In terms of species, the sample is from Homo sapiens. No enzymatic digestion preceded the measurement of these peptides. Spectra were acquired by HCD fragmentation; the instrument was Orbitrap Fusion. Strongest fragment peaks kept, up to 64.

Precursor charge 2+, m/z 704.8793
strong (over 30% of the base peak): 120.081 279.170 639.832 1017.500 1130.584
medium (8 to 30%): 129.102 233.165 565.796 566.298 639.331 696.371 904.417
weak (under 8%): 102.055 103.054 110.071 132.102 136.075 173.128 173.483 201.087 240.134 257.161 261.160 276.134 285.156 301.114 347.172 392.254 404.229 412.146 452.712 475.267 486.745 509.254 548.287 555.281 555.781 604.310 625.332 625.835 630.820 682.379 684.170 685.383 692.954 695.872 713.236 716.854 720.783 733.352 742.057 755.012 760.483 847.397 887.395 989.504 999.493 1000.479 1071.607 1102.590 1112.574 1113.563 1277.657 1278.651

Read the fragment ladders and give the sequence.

The precursor has m/z 704.8793 and charge 2+, which gives a neutral mass of 1407.744 Da.

y ladder (C-terminus first), start = water + proton (19.018):
y1 132.102: +113.084 = L/I
y2 279.170: +147.068 = F
y3 392.254: +113.084 = L/I
End of the y ladder to MH+: 1016.50 = an unassigned stretch

The b series goes from the N-terminus, and its starting value is a proton (1.007):
b2 257.161: +256.154 = perhaps K + Q (order unknown)
b3 404.229: +147.068 = F
b4 475.267: +71.038 = A
b5 604.310: +129.043 = E
b6 733.352: +129.042 = E
b7 847.397: +114.045 = N
b8 904.417: +57.020 = G
b9 1017.500: +113.083 = L/I
b10 1130.584: +113.084 = L/I
b11 1277.657: +147.073 = F
From the last b ion up to MH+ less water: 113.08 = L/I

What the steps support is <gap 256.154>FAEENGLLFL; they leave the rest open. Each L may be isoleucine.

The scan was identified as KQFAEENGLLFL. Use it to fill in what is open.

Gap 256.154 -> KQ (256.154)
Calculated mass 1407.740 Da; observed 1407.744 Da.

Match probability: 99%
Annotated peaks: 132.102 y1 +L | 279.170 y2 +F | 392.254 y3 +L | 257.161 b2 +KQ | 404.229 b3 +F | 475.267 b4 +A | 604.310 b5 +E | 733.352 b6 +E | 847.397 b7 +N | 904.417 b8 +G | 452.712 b8++ | 1017.500 b9 +L | 509.254 b9++ | 1130.584 b10 +L | 565.796 b10++ | 1277.657 b11 +F | 639.331 b11++ | 261.160 y2-H2O | 240.134 b2-NH3 | 887.395 b8-NH3 | 999.493 b9-H2O | 1000.479 b9-NH3 | 1112.574 b10-H2O | 1113.563 b10-NH3 | 630.820 b11-NH3++ | 989.504 a9 | 1102.590 a10 | 695.872 prec-H2O++ | 696.371 prec-NH3++ | 201.087 int AE | 276.134 int QF | 285.156 int NGL | 301.114 int ENG | 347.172 int QFA | 102.055 immonium E | 120.081 immonium F | 566.298 b10++ M+1 | 639.832 b11++ M+1 | 1278.651 b11 M+1